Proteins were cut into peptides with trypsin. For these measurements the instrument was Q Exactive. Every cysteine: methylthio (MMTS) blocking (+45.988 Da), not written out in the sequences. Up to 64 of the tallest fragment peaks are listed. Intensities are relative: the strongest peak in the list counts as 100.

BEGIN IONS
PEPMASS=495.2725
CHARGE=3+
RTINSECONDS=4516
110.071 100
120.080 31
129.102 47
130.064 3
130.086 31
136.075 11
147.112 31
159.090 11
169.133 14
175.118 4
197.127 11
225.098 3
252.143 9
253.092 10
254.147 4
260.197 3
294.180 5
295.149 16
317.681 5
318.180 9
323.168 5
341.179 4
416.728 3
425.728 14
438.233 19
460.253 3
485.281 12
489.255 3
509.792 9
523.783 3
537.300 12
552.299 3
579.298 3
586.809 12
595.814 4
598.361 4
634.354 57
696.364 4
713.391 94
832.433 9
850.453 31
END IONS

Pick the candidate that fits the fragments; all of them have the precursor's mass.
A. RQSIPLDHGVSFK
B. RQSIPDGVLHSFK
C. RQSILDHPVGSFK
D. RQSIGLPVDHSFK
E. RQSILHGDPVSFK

RQSILDHPVGSFK, labeled C.

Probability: 0.99
Marked peaks: {"110.071": "immonium H", "120.080": "immonium F", "129.102": "y(1)-H2O", "130.086": "y(1)-NH3", "147.112": "y(1)", "169.133": "PV-CO internal", "197.127": "PV internal", "225.098": "DH-CO internal", "253.092": "DH internal", "254.147": "PVG internal", "294.180": "y(2)", "317.681": "y(6)(2+)", "341.179": "PVGS internal", "425.728": "b(7)(2+)", "438.233": "y(4)", "485.281": "b(4)", "523.783": "b(9)(2+)", "537.300": "y(5)", "552.299": "b(10)(2+)", "586.809": "b(11)-H2O(2+)", "595.814": "b(11)(2+)", "598.361": "b(5)", "634.354": "y(6)", "696.364": "b(6)-NH3", "713.391": "b(6)", "832.433": "b(7)-H2O", "850.453": "b(7)"}